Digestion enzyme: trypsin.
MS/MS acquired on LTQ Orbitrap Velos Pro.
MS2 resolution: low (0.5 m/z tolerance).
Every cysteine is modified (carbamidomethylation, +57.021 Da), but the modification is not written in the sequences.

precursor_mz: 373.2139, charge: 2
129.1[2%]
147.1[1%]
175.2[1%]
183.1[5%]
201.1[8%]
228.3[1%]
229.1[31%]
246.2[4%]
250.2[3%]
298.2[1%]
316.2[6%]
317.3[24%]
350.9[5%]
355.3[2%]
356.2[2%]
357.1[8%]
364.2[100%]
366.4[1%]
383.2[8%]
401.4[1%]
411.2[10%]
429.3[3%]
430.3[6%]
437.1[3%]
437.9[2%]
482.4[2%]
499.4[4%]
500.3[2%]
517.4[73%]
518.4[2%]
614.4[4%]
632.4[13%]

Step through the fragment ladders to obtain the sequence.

With a charge of 2+, the precursor at m/z 373.2139 amounts to 744.413 Da as a neutral molecule.

Reading the y ions from the C-terminus, with water plus a proton (19.018) as the start:
y2 246.2: +227.2 = a gap (could be A + R, or K/Q + V, or L/I + N, in either order)
y3 317.3: +71.1 = A
y4 430.3: +113.0 = L/I
y5 517.4: +87.1 = S
y6 632.4: +115.0 = D
Taking the last y ion from MH+ leaves 113.0 = L/I

b ions read from the N-terminal end; the starting point is a proton (1.007):
b2 229.1: +228.1 = a gap (could be D + L/I, or E + V, or M + P, or N + N, in either order)
b3 316.2: +87.1 = S
b4 429.3: +113.1 = L/I
Difference between MH+ less water and the last b ion: 298.1 = an unresolved gap

That gives LDSLA[227.2]; these steps do not settle the rest. Any L could be I.

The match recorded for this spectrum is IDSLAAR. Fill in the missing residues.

- AR: calculated 227.138, observed 227.2
Calculated mass 744.413 Da; observed 744.413 Da.

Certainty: very strong, 98%
Labelled peaks:
y2: 246.2
y3: 317.3
y4: 430.3
y5: 517.4
y6: 632.4
b2: 229.1
b3: 316.2
b4: 429.3
y5-H2O: 499.4
y5-H2O++: 250.2
y6-H2O: 614.4
b4-H2O: 411.2
a2: 201.1
parent-H2O++: 364.2
y5 iso1: 518.4